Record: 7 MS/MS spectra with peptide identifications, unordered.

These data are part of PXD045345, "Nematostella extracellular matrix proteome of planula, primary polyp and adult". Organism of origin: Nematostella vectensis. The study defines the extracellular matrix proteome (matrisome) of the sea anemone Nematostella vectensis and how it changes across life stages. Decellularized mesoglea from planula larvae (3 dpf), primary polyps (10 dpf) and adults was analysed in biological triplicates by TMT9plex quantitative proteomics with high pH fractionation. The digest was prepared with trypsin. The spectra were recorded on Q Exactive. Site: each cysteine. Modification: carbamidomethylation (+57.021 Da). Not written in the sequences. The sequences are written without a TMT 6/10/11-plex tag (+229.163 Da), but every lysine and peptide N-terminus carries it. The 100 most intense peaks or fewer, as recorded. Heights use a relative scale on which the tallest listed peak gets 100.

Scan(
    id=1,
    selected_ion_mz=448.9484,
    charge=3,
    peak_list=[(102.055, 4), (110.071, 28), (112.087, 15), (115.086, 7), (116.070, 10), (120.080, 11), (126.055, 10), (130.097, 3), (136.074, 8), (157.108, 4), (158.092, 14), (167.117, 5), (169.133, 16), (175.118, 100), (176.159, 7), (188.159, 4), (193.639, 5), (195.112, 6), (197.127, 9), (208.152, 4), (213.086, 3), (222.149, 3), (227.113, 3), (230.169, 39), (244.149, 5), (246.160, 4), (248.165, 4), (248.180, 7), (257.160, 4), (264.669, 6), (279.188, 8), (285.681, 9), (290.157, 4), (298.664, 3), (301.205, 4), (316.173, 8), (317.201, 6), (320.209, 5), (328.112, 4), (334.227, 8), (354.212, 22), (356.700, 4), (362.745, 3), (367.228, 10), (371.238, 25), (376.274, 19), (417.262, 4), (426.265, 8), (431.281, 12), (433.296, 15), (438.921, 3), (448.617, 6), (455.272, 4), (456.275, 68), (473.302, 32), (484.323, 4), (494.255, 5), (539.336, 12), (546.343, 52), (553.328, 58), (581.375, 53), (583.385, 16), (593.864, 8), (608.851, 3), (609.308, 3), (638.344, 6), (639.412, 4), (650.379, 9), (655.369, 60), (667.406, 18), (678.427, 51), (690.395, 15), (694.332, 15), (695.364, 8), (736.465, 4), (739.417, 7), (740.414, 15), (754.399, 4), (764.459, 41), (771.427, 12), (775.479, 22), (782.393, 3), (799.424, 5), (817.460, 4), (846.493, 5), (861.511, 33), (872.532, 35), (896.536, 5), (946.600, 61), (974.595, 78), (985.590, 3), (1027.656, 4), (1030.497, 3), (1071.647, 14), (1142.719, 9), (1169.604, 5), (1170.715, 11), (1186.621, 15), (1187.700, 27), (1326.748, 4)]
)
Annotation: 175.118 is y1, 371.238 is y3, 484.323 is y4, 581.375 is y5, 678.427 is y6, 775.479 is y7, 872.532 is y8, 317.201 is b1, 473.302 is b2, 285.681 is b3^2+, 667.406 is b4, 764.459 is b5, 861.511 is b6, 974.595 is b7, 1071.647 is b8, 1170.715 is b9, 157.108 is y1-H2O, 158.092 is y1-NH3, 257.160 is y2-NH3, 354.212 is y3-NH3, 456.275 is b2-NH3, 553.328 is b3-NH3, 650.379 is b4-NH3, 639.412 is a4, 736.465 is a5, 946.600 is a7, 1142.719 is a9, 167.117 is PP-CO internal, 169.133 is PV-CO internal, 195.112 is PP internal, 197.127 is PV internal, 112.087 is immonium R-NH3, 230.169 is intact tag
Shortlist:
* SRPPPPIPVR (prob. 99%)
Mods: only the fixed ones
Calculated mass: 1343.8240 Da
Precursor error: -0.5 ppm
Species: Nematostella vectensis
Order not shown by the fragments: none

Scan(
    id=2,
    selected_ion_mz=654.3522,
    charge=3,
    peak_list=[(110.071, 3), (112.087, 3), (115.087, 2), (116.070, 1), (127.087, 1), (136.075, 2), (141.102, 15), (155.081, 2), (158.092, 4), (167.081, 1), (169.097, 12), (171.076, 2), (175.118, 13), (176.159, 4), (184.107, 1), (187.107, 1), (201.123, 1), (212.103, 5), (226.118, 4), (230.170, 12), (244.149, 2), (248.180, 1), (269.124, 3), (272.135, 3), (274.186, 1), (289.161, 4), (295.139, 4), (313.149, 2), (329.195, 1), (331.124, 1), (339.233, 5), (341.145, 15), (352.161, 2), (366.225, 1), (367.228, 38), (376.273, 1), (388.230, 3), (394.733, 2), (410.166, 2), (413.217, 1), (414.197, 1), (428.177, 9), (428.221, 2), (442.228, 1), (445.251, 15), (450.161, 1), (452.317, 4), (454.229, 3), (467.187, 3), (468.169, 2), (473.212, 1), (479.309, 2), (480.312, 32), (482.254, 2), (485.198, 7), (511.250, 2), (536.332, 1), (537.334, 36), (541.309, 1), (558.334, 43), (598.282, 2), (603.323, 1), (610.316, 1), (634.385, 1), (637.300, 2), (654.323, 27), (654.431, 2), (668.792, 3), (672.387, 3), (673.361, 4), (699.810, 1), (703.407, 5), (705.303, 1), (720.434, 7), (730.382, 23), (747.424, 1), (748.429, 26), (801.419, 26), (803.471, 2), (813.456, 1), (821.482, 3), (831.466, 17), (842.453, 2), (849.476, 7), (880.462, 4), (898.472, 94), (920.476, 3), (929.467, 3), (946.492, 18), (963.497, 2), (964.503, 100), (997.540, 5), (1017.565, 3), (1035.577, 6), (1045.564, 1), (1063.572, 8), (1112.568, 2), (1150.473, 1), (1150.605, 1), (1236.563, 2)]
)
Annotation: 175.118 is y1, 289.161 is y3, 388.230 is y4, 445.251 is y5, 558.334 is y6, 673.361 is y7, 730.382 is y8, 801.419 is y9, 898.472 is y10, 997.540 is y11, 1112.568 is y12, 367.228 is b1, 480.312 is b2, 537.334 is b3, 634.385 is b4, 748.429 is b5, 849.476 is b6, 964.503 is b7, 1063.572 is b8, 158.092 is y1-NH3, 272.135 is y3-NH3, 428.221 is y5-NH3, 541.309 is y6-NH3, 880.462 is y10-H2O, 831.466 is b6-H2O, 946.492 is b7-H2O, 1045.564 is b8-H2O, 339.233 is a1, 452.317 is a2, 720.434 is a5, 821.482 is a6, 1035.577 is a8, 127.087 is GP-CO internal, 141.102 is PA-CO internal, 155.081 is GP internal, 169.097 is PA internal, 184.107 is PN-CO internal, 212.103 is PN internal, 226.118 is PAG internal, 269.124 is GPN internal, 295.139 is PNT-H2O internal, 313.149 is PNT internal, 331.124 is NTD internal, 341.145 is PAGD internal, 428.177 is PNTD internal, 454.229 is PAGDI internal, 511.250 is PAGDIG internal, 110.071 is immonium H, 112.087 is immonium R-NH3, 230.170 is intact tag
Shortlist:
* HIGPNTDVPAGDIGVGGR (prob. 99%)
Mods: only the fixed ones
Calculated mass: 1960.0329 Da
Precursor error: +0.9 ppm
Species: Nematostella vectensis
Order not shown by the fragments: none

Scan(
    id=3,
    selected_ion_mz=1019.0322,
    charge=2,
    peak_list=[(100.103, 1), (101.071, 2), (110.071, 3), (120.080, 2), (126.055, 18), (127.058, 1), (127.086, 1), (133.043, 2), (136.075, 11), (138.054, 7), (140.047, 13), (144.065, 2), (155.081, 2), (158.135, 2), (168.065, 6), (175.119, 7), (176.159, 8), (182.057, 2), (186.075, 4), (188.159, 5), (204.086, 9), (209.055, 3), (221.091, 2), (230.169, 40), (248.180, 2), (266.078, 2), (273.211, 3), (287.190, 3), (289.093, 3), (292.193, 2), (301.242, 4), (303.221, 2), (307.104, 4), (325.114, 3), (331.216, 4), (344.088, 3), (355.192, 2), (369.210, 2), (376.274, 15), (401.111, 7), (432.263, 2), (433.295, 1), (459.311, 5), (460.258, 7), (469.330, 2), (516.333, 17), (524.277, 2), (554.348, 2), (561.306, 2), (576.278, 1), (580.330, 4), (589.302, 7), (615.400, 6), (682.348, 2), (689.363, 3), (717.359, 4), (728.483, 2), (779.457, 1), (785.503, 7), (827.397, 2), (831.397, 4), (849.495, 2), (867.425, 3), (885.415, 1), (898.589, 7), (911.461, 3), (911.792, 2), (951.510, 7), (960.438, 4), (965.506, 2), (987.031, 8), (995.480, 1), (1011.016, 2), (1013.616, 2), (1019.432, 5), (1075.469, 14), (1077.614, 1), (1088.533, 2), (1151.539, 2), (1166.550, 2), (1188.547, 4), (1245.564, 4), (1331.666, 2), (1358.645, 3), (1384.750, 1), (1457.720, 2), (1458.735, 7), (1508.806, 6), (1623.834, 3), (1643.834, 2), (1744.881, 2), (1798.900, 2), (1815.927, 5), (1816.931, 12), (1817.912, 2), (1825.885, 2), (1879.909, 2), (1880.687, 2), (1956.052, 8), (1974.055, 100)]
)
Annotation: 376.274 is y1, 580.330 is y3, 849.495 is y6, 1077.614 is y8, 331.216 is b1, 460.258 is b2, 589.302 is b3, 717.359 is b4, 831.397 is b5, 960.438 is b6, 1075.469 is b7, 1188.547 is b8, 1245.564 is b9, 1358.645 is b10, 1457.720 is b11, 459.311 is y2-CH4SO, 516.333 is y3-CH4SO, 615.400 is y4-CH4SO, 728.483 is y5-CH4SO, 785.503 is y6-CH4SO, 898.589 is y7-CH4SO, 1013.616 is y8-CH4SO, 1384.750 is y11-CH4SO, 303.221 is a1, 432.263 is a2, 561.306 is a3, 689.363 is a4, 987.031 is p-CH4SO^2+, 101.071 is immonium Q, 230.169 is intact tag
Shortlist:
* TEEQNEDLGLVGM[Oxidation]K (prob. 99%)
Mods: oxidation on M13
Calculated mass: 2036.0502 Da
Precursor error: -0.2 ppm
Species: Nematostella vectensis
Order not shown by the fragments: G12-M13

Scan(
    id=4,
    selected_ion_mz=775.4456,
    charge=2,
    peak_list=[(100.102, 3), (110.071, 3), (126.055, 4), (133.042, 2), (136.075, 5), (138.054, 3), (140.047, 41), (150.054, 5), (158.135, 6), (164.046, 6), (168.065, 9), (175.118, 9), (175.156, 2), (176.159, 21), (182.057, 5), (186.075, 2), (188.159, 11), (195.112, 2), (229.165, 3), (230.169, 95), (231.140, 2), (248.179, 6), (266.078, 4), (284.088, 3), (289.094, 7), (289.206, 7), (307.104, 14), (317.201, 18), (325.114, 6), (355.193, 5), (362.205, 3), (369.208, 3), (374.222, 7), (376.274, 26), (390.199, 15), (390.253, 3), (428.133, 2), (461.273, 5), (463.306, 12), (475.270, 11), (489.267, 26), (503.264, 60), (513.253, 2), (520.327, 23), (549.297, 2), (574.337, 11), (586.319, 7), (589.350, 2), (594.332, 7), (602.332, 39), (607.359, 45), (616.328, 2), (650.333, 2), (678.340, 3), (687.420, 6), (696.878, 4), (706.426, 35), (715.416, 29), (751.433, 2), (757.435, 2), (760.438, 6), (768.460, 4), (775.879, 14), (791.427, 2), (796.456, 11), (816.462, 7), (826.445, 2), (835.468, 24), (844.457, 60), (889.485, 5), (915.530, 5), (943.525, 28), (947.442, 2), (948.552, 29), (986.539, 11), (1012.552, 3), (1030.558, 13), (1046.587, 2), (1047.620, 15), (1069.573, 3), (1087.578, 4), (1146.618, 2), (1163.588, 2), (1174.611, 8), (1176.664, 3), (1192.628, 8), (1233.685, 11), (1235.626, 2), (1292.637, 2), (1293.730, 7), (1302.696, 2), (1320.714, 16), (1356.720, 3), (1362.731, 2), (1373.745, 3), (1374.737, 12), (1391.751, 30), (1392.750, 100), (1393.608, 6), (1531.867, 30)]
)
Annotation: 376.274 is y1, 463.306 is y2, 520.327 is y3, 607.359 is y4, 706.426 is y5, 835.468 is y6, 948.552 is y7, 1047.620 is y8, 1176.664 is y9, 1233.685 is y10, 317.201 is b1, 374.222 is b2, 503.264 is b3, 602.332 is b4, 715.416 is b5, 844.457 is b6, 943.525 is b7, 1030.558 is b8, 1087.578 is b9, 1174.611 is b10, 589.350 is y4-H2O, 826.445 is b6-H2O, 1012.552 is b8-H2O, 1069.573 is b9-H2O, 289.206 is a1, 475.270 is a3, 574.337 is a4, 687.420 is a5, 816.462 is a6, 915.530 is a7, 1146.618 is a10, 230.169 is intact tag
Shortlist:
* SGEVLEVSGSK (prob. 99%)
Mods: only the fixed ones
Calculated mass: 1548.8765 Da
Precursor error: +0.1 ppm
Species: Nematostella vectensis
Order not shown by the fragments: none

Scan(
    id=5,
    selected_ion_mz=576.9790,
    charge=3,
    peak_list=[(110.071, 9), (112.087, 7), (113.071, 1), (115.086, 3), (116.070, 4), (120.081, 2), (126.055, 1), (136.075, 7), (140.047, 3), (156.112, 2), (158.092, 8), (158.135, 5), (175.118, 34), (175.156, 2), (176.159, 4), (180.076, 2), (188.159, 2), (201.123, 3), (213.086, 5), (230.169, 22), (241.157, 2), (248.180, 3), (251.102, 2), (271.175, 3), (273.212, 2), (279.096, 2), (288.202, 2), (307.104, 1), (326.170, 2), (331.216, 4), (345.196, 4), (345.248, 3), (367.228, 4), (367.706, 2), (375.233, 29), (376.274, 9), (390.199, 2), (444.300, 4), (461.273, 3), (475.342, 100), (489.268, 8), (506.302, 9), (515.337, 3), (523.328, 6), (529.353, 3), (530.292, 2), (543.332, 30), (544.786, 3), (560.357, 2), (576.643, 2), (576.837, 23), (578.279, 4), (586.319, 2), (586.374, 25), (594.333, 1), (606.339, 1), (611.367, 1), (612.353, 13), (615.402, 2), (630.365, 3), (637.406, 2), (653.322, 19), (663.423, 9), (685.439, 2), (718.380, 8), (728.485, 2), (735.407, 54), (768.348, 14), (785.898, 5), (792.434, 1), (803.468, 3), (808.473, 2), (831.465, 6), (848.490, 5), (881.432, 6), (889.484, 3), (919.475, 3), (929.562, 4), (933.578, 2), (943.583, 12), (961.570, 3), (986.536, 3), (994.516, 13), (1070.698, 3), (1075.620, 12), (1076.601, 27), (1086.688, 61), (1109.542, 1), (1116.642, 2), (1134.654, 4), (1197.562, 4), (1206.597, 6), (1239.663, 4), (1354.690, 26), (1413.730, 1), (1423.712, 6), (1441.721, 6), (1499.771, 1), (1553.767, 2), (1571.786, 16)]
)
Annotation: 175.118 is y1, 288.202 is y2, 375.233 is y3, 653.322 is y5, 768.348 is y6, 881.432 is y7, 994.516 is y8, 1109.542 is y9, 1206.597 is y10, 367.228 is b1, 523.328 is b2, 735.407 is b4, 848.490 is b5, 961.570 is b6, 1076.601 is b7, 1239.663 is b8, 1354.690 is b9, 1441.721 is b10, 158.092 is y1-NH3, 271.175 is y2-NH3, 506.302 is b2-NH3, 718.380 is b4-NH3, 831.465 is b5-NH3, 530.292 is b7-NH3^2+, 1423.712 is b10-H2O, 933.578 is a6, 1413.730 is a10, 201.123 is SL internal, 213.086 is PD internal, 251.102 is DY-CO internal, 279.096 is DY internal, 326.170 is PDL internal, 110.071 is immonium H, 112.087 is immonium R-NH3, 136.075 is immonium Y, 230.169 is intact tag
Shortlist:
* HRPDLIDYDSLR (prob. 99%)
Mods: only the fixed ones
Calculated mass: 1727.9158 Da
Precursor error: -0.3 ppm
Species: Nematostella vectensis
Order not shown by the fragments: none

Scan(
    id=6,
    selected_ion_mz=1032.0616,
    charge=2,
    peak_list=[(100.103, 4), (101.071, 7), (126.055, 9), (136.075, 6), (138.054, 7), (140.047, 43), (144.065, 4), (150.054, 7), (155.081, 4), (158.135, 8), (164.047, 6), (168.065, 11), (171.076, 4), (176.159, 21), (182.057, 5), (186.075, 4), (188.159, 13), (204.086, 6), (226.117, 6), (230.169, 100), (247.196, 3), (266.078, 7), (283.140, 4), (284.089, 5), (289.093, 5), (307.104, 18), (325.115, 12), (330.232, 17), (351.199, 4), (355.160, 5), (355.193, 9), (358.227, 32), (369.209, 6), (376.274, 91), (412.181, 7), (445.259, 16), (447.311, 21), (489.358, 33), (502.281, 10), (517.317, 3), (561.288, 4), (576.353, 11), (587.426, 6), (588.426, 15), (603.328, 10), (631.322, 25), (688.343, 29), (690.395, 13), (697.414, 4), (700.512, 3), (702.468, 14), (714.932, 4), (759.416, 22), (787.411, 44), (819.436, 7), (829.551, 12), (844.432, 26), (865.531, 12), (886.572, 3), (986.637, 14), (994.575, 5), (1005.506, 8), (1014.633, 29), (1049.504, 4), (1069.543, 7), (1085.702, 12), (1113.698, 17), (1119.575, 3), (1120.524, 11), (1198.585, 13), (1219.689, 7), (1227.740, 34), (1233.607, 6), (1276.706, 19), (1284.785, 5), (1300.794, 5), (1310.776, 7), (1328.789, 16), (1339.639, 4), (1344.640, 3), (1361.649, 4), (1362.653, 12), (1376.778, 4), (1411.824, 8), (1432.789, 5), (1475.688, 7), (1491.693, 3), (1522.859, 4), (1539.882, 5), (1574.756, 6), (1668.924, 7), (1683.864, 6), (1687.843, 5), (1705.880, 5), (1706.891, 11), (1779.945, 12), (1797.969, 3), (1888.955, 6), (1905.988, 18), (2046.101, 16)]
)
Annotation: 376.274 is y1, 489.358 is y2, 588.426 is y3, 702.468 is y4, 865.531 is y5, 994.575 is y6, 1219.689 is y8, 1276.706 is y9, 1432.789 is y11, 1705.880 is y14, 358.227 is b1, 445.259 is b2, 502.281 is b3, 631.322 is b4, 688.343 is b5, 787.411 is b6, 844.432 is b7, 1069.543 is b9, 1198.585 is b10, 1361.649 is b11, 1475.688 is b12, 1574.756 is b13, 1687.843 is b14, 330.232 is a1, 603.328 is a4, 759.416 is a6, 283.140 is GPQ internal, 355.160 is PQE internal, 412.181 is GPQE internal, 101.071 is immonium Q, 136.075 is immonium Y, 230.169 is intact tag
Shortlist:
* QSGEGVGPQEYNVIK (prob. 99%)
Mods: only the fixed ones
Calculated mass: 2062.1101 Da
Precursor error: -0.7 ppm
Species: Nematostella vectensis
Order not shown by the fragments: P8-Q9

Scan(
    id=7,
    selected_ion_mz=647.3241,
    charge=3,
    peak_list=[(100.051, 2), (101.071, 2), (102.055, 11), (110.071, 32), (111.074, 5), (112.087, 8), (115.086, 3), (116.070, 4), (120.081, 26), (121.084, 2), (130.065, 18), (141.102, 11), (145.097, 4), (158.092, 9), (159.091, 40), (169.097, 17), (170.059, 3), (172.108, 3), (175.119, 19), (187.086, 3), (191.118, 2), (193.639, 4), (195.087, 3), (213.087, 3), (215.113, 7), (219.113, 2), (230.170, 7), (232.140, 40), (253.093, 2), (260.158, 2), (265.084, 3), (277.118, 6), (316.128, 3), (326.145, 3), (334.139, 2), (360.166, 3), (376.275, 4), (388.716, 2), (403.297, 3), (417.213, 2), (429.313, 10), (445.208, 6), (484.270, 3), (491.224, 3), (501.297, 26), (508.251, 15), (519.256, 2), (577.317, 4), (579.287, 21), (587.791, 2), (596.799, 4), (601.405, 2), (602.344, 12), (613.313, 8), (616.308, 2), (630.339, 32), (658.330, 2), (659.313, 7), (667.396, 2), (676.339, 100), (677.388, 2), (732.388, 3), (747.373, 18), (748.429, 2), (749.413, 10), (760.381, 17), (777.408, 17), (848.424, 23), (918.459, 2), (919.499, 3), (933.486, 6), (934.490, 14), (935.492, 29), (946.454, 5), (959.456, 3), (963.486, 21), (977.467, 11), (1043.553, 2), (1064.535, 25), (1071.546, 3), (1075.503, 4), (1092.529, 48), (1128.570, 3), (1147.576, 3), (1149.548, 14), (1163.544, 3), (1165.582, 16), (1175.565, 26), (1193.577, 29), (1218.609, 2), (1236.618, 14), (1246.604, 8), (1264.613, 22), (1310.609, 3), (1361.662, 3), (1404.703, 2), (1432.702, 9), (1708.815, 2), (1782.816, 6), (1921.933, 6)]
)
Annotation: 175.119 is y1, 232.140 is y2, 508.251 is y4, 579.287 is y5, 676.339 is y6, 747.373 is y7, 848.424 is y8, 977.467 is y9, 1163.544 is y10, 1310.609 is y11, 193.639 is b1^2+, 501.297 is b2, 630.339 is b3, 777.408 is b4, 963.486 is b5, 1092.529 is b6, 1193.577 is b7, 1264.613 is b8, 1361.662 is b9, 1432.702 is b10, 1708.815 is b12, 158.092 is y1-NH3, 215.113 is y2-NH3, 491.224 is y4-NH3, 658.330 is y6-H2O, 659.313 is y6-NH3, 959.456 is y9-H2O, 484.270 is b2-NH3, 613.313 is b3-NH3, 760.381 is b4-NH3, 946.454 is b5-NH3, 1075.503 is b6-NH3, 1175.565 is b7-H2O, 1246.604 is b8-H2O, 602.344 is a3, 749.413 is a4, 935.492 is a5, 1064.535 is a6, 1165.582 is a7, 1236.618 is a8, 1404.703 is a10, 141.102 is AP-CO internal, 169.097 is AP internal, 191.118 is AF-CO internal, 219.113 is AF internal, 277.118 is EF internal, 316.128 is WE internal, 334.139 is FEG internal, 445.208 is PAFE internal, 102.055 is immonium E, 112.087 is immonium R-NH3, 120.081 is immonium F, 159.091 is immonium W, 230.170 is intact tag, 121.084 is immonium F iso1
Shortlist:
* RDEFWETAPAFEGR (prob. 99%)
Mods: only the fixed ones
Calculated mass: 1938.9427 Da
Precursor error: +4.0 ppm
Species: Nematostella vectensis
Order not shown by the fragments: F11-E12